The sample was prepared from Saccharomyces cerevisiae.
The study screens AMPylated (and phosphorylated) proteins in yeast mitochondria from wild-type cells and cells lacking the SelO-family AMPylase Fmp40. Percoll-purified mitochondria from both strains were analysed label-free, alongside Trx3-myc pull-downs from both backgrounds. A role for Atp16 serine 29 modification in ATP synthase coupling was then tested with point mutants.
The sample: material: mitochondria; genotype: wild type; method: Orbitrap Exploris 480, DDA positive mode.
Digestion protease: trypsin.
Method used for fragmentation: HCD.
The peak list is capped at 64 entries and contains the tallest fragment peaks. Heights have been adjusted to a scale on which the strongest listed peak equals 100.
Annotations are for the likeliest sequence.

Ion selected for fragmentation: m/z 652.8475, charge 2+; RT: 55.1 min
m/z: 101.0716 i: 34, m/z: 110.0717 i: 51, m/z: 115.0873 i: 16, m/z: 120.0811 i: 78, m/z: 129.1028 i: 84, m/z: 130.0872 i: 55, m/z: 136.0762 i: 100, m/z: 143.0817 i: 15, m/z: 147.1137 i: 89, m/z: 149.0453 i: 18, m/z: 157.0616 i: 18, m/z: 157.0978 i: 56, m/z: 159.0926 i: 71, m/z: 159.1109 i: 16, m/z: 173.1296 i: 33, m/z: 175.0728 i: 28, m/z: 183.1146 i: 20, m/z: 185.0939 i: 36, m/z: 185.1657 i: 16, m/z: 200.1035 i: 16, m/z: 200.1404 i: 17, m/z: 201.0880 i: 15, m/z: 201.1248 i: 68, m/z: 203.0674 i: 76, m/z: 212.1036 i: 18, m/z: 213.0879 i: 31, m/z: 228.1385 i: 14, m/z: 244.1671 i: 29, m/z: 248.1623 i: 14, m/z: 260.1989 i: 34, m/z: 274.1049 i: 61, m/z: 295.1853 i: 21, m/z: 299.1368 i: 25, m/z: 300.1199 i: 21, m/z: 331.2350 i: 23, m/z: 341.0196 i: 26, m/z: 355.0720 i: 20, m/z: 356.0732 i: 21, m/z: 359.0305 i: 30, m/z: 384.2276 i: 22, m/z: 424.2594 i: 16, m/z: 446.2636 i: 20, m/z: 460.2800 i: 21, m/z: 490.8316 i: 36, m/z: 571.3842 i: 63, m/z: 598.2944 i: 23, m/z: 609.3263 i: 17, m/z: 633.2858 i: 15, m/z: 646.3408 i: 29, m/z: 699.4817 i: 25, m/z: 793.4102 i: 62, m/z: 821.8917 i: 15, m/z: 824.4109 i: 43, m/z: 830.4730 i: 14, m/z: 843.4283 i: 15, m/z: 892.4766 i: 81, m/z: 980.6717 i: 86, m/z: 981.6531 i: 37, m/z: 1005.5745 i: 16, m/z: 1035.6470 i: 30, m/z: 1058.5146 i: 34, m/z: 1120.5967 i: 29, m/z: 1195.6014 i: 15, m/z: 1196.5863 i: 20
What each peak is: {"y1": 147.11, "y2": 260.20, "y4": 460.28, "y6": 646.34, "y7": 793.41, "y8": 892.48, "y9": 1005.57, "y10": 1120.60, "y11 2+": 609.33, "b2": 185.09, "b3": 300.12, "y1-H2O": 129.10, "y1-NH3": 130.09, "a2": 157.10, "immonium F": 120.08}
Possible identities:
  SPN(+0.98)IVFADAELK	0.90
Mods: deamidation on N3
Elemental formula: C59H93N13O20
Calculated mass: 1303.6660 Da
Mass error: +11.1 ppm
Intensity explained: 32%
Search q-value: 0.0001
Protein: Potassium-activated aldehyde dehydrogenase, mitochondrial (ALD4, P46367)
Position in protein: 295-306
Taxon: Saccharomyces cerevisiae